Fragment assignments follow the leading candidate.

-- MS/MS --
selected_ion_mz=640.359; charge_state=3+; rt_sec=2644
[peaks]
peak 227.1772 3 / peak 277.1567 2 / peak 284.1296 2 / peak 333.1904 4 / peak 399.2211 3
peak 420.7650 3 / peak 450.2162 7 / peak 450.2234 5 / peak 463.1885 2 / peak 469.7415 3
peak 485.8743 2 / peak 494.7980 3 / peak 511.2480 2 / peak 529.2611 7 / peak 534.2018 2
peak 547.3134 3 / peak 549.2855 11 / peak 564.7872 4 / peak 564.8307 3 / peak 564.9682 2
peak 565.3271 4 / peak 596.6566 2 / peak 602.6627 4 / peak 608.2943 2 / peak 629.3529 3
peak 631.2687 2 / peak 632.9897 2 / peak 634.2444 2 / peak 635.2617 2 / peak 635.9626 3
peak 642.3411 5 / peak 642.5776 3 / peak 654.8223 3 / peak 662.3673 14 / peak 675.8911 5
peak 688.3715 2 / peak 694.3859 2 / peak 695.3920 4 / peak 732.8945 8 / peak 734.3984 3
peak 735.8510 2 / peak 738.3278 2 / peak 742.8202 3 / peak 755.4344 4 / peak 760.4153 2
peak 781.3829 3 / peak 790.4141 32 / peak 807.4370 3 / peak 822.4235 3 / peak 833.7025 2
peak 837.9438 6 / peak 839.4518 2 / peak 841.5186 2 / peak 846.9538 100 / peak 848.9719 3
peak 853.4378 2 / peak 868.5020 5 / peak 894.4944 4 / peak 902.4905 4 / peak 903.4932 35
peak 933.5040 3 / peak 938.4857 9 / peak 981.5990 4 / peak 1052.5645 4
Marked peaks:
  227.1772 b2+
  450.2162 y4+
  469.7415 y8++
  549.2855 y5+
  564.8307 b10++
  564.9682 y15+++
  565.3271 b10++ M+1
  602.6627 y16+++
  629.3529 b11++
  662.3673 y6+
  732.8945 y13++
  755.4344 b7+
  790.4141 y14++
  837.9438 y15-H2O++
  846.9538 y15++
  868.5020 b8+
  894.4944 y16-H2O++
  903.4932 y16++
  938.4857 y8+
  981.5990 b9+
Sequence: ILLDDGKLIFEIVSTDK, probability 0.99
Modifications: none
Molecular formula: C88H147N19O28
Monoisotopic mass: 1918.0663 Da
Bonds covered: 11 of 16
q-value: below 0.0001
Neutral mass: 1918.055 Da
Stretches of unproven order: D5-K7, S14-K17

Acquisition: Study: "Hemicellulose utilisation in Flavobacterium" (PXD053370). Material from Flavobacterium sp. F52 was analysed. Sample details: strain: DSM2064 (UW101); material: whole cells; medium: minimal A medium with glucose. The peptides result from digestion with trypsin. The instrument in this experiment was Orbitrap Fusion.